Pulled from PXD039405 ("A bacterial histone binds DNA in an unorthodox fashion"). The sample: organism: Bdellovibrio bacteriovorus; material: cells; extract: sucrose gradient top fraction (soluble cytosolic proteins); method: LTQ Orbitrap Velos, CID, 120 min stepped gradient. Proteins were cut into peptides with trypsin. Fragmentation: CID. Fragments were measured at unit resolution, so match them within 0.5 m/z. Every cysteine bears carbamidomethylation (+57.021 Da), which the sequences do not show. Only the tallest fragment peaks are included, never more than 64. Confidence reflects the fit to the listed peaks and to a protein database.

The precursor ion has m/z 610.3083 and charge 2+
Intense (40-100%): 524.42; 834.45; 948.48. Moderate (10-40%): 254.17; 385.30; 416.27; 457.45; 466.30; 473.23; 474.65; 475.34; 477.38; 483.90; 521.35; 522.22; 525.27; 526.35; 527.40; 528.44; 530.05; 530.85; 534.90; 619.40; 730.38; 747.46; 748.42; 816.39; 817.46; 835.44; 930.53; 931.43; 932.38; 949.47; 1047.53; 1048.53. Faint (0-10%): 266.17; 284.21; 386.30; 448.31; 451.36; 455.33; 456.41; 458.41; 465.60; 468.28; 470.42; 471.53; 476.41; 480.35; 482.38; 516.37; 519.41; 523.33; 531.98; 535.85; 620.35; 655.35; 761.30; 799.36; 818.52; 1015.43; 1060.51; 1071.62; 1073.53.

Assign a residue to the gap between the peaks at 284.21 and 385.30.
The interval measures 101.09 and matches threonine (T), residue mass 101.05.

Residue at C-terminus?
Lysine [K].

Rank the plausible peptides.
ATVNSQAYTHK - very strong

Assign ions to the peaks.
y(9)^2	524.42
y(8)	948.48
y(7)	834.45
y(5)	619.40
y(8)+i	949.47
y(8)-NH3	931.43
y(6)	747.46
y(3)	385.30
y(9)	1047.53
b(3)-H2O	254.17
b(5)	473.23
y(9)+i	1048.53
y(8)-NH3+i	932.38
y(6)-NH3	730.38
y(6)+i	748.42
b(10)	1073.53
y(2)-H2O	266.17
y(5)+i	620.35
b(7)-NH3	655.35
y(2)	284.21
b(5)-H2O	455.33

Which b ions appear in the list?
b5 and b10.

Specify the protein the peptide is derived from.
Glutamate racemase (murI, Q6MM65, Bdellovibrio bacteriovorus), residues 120 to 130.

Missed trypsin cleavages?
No missed sites.

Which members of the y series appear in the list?
y2, y3, y5, y6, y7, y8 and y9.